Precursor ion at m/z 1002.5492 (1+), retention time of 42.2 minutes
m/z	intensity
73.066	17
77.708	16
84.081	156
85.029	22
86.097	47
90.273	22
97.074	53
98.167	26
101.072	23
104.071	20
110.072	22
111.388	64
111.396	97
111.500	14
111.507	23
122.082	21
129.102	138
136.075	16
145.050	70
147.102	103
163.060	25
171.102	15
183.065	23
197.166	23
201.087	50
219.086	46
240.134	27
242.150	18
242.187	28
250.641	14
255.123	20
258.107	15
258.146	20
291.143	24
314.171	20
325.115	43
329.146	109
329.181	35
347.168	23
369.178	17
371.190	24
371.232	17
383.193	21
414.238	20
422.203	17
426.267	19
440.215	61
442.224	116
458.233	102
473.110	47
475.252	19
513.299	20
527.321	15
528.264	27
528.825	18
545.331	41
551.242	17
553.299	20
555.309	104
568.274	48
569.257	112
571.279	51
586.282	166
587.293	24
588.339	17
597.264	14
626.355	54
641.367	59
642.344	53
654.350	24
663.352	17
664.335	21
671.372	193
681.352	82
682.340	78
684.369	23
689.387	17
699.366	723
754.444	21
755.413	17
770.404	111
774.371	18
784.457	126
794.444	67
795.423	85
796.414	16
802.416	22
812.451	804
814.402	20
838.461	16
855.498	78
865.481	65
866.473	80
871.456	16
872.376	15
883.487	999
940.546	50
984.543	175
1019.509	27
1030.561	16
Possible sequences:
#1 KEAEQILAT	99%
Mods: none | Matched intensity: 64% | Bond coverage: 7 of 8 | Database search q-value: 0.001 | Source protein: Mediator of RNA polymerase II transcription subunit 4 (MED4, Q9NPJ6) | Precursor neutral mass: 1001.542 Da | Order not fixed by the main ion series: K1-E2
Explained peaks:
y5	545.331
b2	258.146
b3	329.181
b5	586.282
b6	699.366
b7	812.451
b8	883.487
y5-H2O	527.321
b4-H2O	440.215
b5-H2O	568.274
b5-NH3	569.257
b6-H2O	681.352
b6-NH3	682.340
b7-H2O	794.444
b7-NH3	795.423
b8-H2O	865.481
a6	671.372
a7	784.457
a8	855.498
parent-H2O	984.543
internal-EA	201.087
internal-QI	242.150
internal-EQ	258.107
internal-AEQ	329.146
internal-EQI	371.190
immonium K-NH3	84.081
immonium L/I	86.097
immonium Q	101.072

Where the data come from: Derived from Homo sapiens. The sample: strain: HMy2.C1R transfected with HLA-B*40:02; material: B lymphoblastoid cells; extract: HLA class I-bound peptides (W6/32 immunoaffinity, acid elution). Which protease was used? None; the peptides were measured undigested. Setup: Q Exactive, HCD.